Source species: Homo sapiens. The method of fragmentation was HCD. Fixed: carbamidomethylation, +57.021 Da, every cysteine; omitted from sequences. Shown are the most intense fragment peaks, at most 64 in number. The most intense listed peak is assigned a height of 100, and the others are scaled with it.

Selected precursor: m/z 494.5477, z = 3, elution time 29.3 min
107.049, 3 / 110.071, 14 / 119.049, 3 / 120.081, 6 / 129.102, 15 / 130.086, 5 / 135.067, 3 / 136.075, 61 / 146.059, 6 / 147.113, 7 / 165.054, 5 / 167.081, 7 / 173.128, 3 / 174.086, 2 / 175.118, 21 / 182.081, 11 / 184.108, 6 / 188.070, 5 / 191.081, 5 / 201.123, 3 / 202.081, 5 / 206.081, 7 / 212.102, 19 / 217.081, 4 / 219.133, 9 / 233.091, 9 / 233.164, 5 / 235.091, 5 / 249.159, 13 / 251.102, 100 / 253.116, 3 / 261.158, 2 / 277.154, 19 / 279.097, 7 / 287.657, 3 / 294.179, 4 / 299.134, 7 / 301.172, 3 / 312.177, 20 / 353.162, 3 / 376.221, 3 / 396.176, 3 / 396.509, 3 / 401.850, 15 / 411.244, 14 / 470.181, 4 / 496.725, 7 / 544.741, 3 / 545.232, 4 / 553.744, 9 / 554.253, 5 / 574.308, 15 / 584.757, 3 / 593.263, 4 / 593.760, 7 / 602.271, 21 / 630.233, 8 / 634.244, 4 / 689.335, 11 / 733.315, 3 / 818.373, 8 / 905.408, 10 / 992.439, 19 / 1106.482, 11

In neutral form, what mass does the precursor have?
First m/z − 1.00728, then × 3: 1480.621 Da.

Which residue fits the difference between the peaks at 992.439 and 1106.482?
Difference 114.043, in line with asparagine (N) (residue mass 114.043).

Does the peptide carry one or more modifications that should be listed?
No.

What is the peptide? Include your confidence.
DYPNSSEDYVHR
Confidence: 99%

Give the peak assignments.
Imm-H (110.07), Imm-Y (136.08), int NS-CO (174.09), y1 (175.12), int PN-CO (184.11), int NS (202.08), int PN (212.10), int SE (217.08), a2 (251.10), b2 (279.10), y4 2+ (287.66), int PNS (299.13), y2 (312.18), y10 3+ (401.85), y3 (411.24), y8 2+ (496.73), y9-H2O 2+ (544.74), y9-NH3 2+ (545.23), y9 2+ (553.74), y4 (574.31), y10-H2O 2+ (593.26), y10-NH3 2+ (593.76), y10 2+ (602.27), int PNSSED (630.23), y5 (689.34), y6 (818.37), y7 (905.41), y8 (992.44), y9 (1106.48)